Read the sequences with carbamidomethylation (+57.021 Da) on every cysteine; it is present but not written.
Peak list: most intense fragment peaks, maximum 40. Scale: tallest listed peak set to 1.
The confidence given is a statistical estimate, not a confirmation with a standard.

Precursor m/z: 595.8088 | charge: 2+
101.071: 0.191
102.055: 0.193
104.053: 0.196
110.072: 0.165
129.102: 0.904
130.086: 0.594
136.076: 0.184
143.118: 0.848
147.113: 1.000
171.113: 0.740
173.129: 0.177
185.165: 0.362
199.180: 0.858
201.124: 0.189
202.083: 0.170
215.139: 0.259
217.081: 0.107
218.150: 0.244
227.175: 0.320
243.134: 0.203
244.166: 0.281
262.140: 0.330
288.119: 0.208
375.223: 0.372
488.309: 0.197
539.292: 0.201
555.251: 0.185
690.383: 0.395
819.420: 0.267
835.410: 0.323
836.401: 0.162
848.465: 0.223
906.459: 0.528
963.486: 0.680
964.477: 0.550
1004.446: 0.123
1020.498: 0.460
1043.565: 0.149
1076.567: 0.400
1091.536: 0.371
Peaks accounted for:
  102.055 imm E
  104.053 imm M
  129.102 y1-H2O
  130.086 y1-NH3
  143.118 a2
  147.113 y1
  171.113 b2
  199.180 internal IL-CO
  202.083 internal NS
  217.081 internal SE
  227.175 internal IL
  262.140 y2
  288.119 internal SEA
  375.223 y3
  488.309 y4
  690.383 y6
  819.420 y7
  906.459 y8
  1020.498 y9
  1091.536 y10
First choice: VANSEAMILDK
Assignment confidence: confident, 99%
Competing matches: -
PTMs: none; Molecular formula: C50H87N13O18S; Mass error: +1.5 ppm; Explained intensity: 63%; Cleavages seen: 9 of 10; Measured neutral mass: 1189.603 Da; Residues the ladder does not order: A6-M7

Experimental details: The origin of the sample is Homo sapiens. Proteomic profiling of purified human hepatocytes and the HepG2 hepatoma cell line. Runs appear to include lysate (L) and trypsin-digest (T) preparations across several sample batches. Sample conditions: method: Q Exactive, LC-MS/MS. The peptides result from digestion with trypsin. Fragmentation used: HCD.